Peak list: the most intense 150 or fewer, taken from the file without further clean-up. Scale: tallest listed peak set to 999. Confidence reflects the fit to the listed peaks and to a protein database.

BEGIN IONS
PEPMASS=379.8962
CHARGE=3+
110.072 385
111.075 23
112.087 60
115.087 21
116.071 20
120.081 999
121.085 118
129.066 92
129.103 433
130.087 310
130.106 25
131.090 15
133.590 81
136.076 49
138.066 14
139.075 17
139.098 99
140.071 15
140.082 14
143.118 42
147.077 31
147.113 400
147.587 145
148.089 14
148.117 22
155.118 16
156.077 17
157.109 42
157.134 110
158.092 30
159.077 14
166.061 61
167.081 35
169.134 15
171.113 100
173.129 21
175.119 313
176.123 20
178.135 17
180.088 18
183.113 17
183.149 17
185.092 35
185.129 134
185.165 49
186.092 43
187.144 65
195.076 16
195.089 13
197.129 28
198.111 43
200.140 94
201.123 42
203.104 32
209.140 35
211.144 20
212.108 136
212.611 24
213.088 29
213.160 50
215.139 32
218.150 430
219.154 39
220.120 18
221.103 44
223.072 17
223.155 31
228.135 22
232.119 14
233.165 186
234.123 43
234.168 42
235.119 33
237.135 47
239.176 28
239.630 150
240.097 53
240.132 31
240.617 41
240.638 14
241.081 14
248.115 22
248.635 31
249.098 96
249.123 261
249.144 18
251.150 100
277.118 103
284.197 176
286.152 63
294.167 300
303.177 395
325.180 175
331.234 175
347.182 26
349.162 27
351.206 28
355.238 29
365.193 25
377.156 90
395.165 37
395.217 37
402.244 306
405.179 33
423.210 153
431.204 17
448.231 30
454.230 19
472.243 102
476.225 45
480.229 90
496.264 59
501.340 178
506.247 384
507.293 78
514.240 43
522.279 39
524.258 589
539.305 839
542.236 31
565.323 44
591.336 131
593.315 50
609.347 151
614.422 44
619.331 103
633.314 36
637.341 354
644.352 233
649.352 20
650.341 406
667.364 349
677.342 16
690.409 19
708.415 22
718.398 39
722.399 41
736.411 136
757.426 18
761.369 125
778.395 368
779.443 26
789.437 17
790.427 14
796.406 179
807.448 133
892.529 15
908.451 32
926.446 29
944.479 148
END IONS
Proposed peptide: RHETLVALAK, probability 99%
PTMs: none | Formula: C50H88N16O14 | Calculated mass: 1136.6666 Da | Precursor mass error: +0.2 ppm | Matched intensity: 38% | Bonds covered: 8 of 9 | Protein match: SFRICE_009590 (SFRICE_009590, A0A2H1V5Z4) | Position in protein: 263-272 | Taxon: Spodoptera frugiperda | Residues whose order the peaks leave open: R1-H2
Peak assignments: {"110.072": "imm H", "111.075": "imm H M+1", "112.087": "imm R-NH3", "129.103": "y1-H2O", "130.087": "y1-NH3", "130.106": "y1-H2O M+1", "131.090": "y1-NH3 M+1", "139.075": "b2-NH3(2+)", "147.113": "y1", "147.587": "b2(2+)", "148.089": "b2(2+) M+1", "148.117": "y1 M+1", "200.140": "y2-H2O", "201.123": "y2-NH3", "203.104": "b3-H2O(2+)", "212.108": "b3(2+)", "212.611": "b3(2+) M+1", "218.150": "y2", "219.154": "y2 M+1", "284.197": "int LVA", "294.167": "b2", "331.234": "y3", "395.217": "a3", "423.210": "b3", "496.264": "a4", "501.340": "y5", "506.247": "b4-H2O", "524.258": "b4", "609.347": "a5", "614.422": "y6", "619.331": "b5-H2O", "637.341": "b5", "708.415": "a6", "718.398": "b6-H2O", "736.411": "b6", "789.437": "b7-H2O", "790.427": "b7-NH3", "807.448": "b7"}

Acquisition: The study's record names Spodoptera frugiperda and Trichoplusia ni. Conditions of this sample: strain: Sf21; material: cells; extract: tryptic peptides, high pH reversed-phase prefractionated; method: MaxQuant Andromeda peak list, HCD FTMS. Digestion: trypsin. Fragment peaks have been charge-reduced to 1+ wherever their charge could be determined.